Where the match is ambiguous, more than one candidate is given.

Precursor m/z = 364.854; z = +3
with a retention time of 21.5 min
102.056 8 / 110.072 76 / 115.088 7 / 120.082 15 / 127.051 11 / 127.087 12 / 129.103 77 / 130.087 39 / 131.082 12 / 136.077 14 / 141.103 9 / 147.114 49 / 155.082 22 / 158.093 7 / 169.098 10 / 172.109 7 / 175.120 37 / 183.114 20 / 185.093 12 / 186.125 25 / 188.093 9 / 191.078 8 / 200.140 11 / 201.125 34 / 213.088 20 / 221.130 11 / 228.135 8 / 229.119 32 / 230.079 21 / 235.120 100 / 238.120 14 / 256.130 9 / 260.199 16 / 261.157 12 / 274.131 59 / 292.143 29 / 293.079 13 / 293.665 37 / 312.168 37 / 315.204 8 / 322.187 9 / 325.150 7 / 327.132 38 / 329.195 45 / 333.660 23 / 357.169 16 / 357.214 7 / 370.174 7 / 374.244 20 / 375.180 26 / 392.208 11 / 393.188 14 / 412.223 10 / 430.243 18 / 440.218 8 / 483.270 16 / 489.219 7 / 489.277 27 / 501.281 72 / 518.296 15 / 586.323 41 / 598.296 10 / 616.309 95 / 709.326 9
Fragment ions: [(235.120, "b2"), (129.103, "y1-H2O"), (110.072, "immonium H"), (274.131, "b3-H2O"), (147.114, "y1"), (586.323, "y5"), (130.087, "y1-NH3"), (327.132, "internal-NPD"), (293.665, "y5++"), (292.143, "b3"), (375.180, "b4-H2O"), (374.244, "y3"), (260.199, "y2"), (238.120, "internal-PGT-H2O"), (393.188, "b4"), (392.208, "y7-H2O++"), (256.130, "internal-PGT"), (188.093, "b4-H2O++"), (440.218, "internal-PDNL"), (370.174, "internal-PGTN"), (489.219, "b5-H2O"), (357.214, "y3-NH3")]
ID: HPGTNPDNLK
Estimated confidence: confident
Close rivals: none
Mods: none
Elemental formula: C46H73N15O16
Theoretical neutral mass: 1091.5360 Da
Matched intensity: 46%
Organism: Candida albicans
Looks chimeric with: IDATPGR, 2+, precursor 365.20. Ions: y1 175.120, b2 229.119, y3 329.195, y4 430.243, y5 501.281, y6 616.309

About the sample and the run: Species: Candida albicans. The sample: material: isolated mitochondria; extract: FASP trypsin digest. Peptides were produced with trypsin as the protease. Precursors were fragmented using HCD; instrument: LTQ Orbitrap Elite.